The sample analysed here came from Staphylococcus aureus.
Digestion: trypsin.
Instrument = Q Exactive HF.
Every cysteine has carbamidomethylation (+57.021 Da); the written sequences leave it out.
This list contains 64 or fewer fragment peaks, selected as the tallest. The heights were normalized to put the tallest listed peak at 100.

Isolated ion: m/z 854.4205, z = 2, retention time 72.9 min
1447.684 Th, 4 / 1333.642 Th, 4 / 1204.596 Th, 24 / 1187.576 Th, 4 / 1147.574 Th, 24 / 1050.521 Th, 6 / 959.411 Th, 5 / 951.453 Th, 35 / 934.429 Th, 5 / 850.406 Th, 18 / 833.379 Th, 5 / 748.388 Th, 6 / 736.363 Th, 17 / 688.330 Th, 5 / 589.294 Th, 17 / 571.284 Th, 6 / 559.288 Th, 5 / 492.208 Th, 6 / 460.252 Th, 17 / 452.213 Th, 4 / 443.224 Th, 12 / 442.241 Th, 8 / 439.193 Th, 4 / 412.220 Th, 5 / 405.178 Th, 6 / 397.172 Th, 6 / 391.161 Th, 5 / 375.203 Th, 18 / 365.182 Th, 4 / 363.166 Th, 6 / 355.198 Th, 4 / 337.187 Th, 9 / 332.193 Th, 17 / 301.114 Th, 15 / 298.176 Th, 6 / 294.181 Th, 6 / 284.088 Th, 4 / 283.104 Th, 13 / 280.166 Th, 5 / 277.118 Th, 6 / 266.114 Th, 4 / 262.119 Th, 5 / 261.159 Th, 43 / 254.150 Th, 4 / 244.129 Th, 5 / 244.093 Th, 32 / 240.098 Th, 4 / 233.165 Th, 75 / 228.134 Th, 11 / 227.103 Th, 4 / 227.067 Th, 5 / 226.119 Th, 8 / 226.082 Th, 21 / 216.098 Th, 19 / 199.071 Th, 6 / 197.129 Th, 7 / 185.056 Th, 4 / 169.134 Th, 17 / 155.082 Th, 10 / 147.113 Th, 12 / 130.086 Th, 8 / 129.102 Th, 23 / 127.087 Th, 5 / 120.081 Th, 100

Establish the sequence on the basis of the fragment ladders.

For the precursor at m/z 854.4205 in charge state 2+, the neutral mass is 1706.826 Da.

y ladder as read from the C-terminus, with water plus a proton (19.018) as the base:
y1 147.113: +128.095 = K
y3 332.193: +185.080 = possibly A + N, or G + Q
y4 460.252: +128.059 = Q
y5 589.294: +129.042 = E
y6 736.363: +147.069 = F
y7 850.406: +114.043 = N
y8 951.453: +101.047 = T
y9 1050.521: +99.068 = V
y10 1147.574: +97.053 = P
y11 1204.596: +57.022 = G
y12 1333.642: +129.046 = E
Remainder from the last y ion to MH+: 374.19 = a gap of unknown composition

The b series is read from the N-terminus and starts from a proton (1.007):
b2 261.159: +260.152 = possibly F + L/I
b3 375.203: +114.044 = N
b? 1447.684: +1072.481 = a gap of unknown composition
End of the b ladder to MH+ - H2O: 242.14 = possibly E + L/I, or K + N

From b 1447.684, y 332.193 and the neutral mass: 71.04 = A
From b 1447.684, y 147.113 and the neutral mass: 114.04 = N

These steps get as far as <260.152>NEGPVTNFEQANK, leaving the gaps open.

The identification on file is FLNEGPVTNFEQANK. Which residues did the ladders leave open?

FL weighs 260.152, for the gap of 260.152.
Calculated mass 1706.826 Da; observed 1706.826 Da.

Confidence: 99%
Ion assignments: 120.08 (imm F); 127.09 (int(GP-CO)); 129.10 (y1-H2O); 130.09 (y1-NH3); 147.11 (y1); 155.08 (int(GP)); 169.13 (int(PV-CO)); 197.13 (int(PV)); 216.10 (int(TN)); 226.08 (int(NE-H2O)); 228.13 (int(LN)); 233.17 (a2); 244.09 (int(NE)); 244.13 (y2-NH3); 254.15 (int(GPV)); 261.16 (b2); 262.12 (int(NF)); 277.12 (int(FE)); 280.17 (int(PVT-H2O)); 283.10 (int(NEG-H2O)); 298.18 (int(PVT)); 301.11 (int(NEG)); 332.19 (y3); 355.20 (int(GPVT)); 363.17 (int(TNF)); 375.20 (b3); 391.16 (int(NFE)); 405.18 (int(FEQ)); 412.22 (int(PVTN)); 442.24 (y4-H2O); 443.22 (y4-NH3); 460.25 (y4); 492.21 (int(TNFE)); 559.29 (int(PVTNF)); 571.28 (y5-H2O); 589.29 (y5); 688.33 (int(PVTNFE)); 736.36 (y6); 833.38 (y7-NH3); 850.41 (y7); 934.43 (y8-NH3); 951.45 (y8); 1050.52 (y9); 1147.57 (y10); 1187.58 (y11-NH3); 1204.60 (y11); 1333.64 (y12); 1447.68 (b13)